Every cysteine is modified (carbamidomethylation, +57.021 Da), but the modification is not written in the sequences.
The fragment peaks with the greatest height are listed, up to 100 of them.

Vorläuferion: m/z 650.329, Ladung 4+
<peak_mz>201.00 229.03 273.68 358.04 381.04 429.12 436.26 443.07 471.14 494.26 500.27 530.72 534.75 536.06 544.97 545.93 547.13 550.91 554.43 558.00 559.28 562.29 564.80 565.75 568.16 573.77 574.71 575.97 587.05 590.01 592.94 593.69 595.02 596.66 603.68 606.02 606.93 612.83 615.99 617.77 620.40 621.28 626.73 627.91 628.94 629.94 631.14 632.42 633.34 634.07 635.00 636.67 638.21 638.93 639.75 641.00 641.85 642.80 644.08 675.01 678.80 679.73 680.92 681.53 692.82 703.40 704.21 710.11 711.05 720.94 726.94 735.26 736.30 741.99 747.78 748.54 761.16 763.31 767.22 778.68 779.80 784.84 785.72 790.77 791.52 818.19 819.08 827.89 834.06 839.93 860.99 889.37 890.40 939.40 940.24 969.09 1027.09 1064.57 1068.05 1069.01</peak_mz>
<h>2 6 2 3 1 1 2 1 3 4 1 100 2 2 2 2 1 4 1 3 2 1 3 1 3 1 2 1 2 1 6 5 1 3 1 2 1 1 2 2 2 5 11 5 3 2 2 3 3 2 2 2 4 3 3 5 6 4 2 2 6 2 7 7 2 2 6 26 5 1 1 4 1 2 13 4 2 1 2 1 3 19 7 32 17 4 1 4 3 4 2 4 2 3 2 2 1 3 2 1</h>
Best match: VEELSYTGSYLDIEKPIN[+0.9840]AGDRK [95%]
Molecular formula: C114H180N28O41 | Intensity explained: 28% | Bonds covered: 4 of 22 | Order not shown by the fragments: V1-E2, S5-Y6, T7-K23
Assigned peaks: 229.03 b2; 358.04 b3; 471.14 b4; 626.73 y17^3; 710.11 y19^3; 747.78 y20^3; 784.84 y21-18^3; 790.77 y21^3; 791.52 b14-18^2; 1064.57 y19^2

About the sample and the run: Protein digestion was performed with trypsin. Ions fragmented via CID. Fragments were measured at unit resolution, so match them within 0.5 m/z.